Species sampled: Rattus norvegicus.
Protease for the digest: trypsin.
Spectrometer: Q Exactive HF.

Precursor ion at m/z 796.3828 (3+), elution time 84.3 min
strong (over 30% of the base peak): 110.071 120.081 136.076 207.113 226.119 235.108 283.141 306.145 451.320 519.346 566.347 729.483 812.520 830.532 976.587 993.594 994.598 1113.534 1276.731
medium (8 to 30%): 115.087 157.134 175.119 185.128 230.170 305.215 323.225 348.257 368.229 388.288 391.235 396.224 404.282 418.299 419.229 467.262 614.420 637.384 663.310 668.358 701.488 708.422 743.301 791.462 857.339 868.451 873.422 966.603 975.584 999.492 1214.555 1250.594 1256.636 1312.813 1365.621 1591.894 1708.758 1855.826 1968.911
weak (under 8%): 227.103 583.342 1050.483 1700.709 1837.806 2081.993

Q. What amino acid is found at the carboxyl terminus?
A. K, lysine.

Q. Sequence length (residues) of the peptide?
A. 18 residues in total.

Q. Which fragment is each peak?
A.
- imm(H), 110.071
- imm(F), 120.081
- internal AL-CO, 157.134
- internal AL, 185.128
- a2, 207.113
- b2, 235.108
- cleaved tag, 305.215
- b3, 306.145
- a4, 391.235
- b4, 419.229
- y1, 451.320
- y2, 566.347
- y3, 637.384
- y4, 708.422
- y5, 868.451
- y6, 999.492
- y7, 1113.534
- y8, 1250.594
- y9, 1365.621
- y12, 1708.758
- y13-H2O, 1837.806
- y13, 1855.826
- y14, 1968.911
- y15, 2081.993

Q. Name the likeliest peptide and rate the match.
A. SFALLFDDIDHNMC[Carbamidomethyl]AADK[TMTpro] (near certain, 99%)

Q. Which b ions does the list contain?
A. b2, b3 and b4.

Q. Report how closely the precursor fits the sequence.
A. From the calculated m/z, 796.3825, an error of +0.3 ppm follows.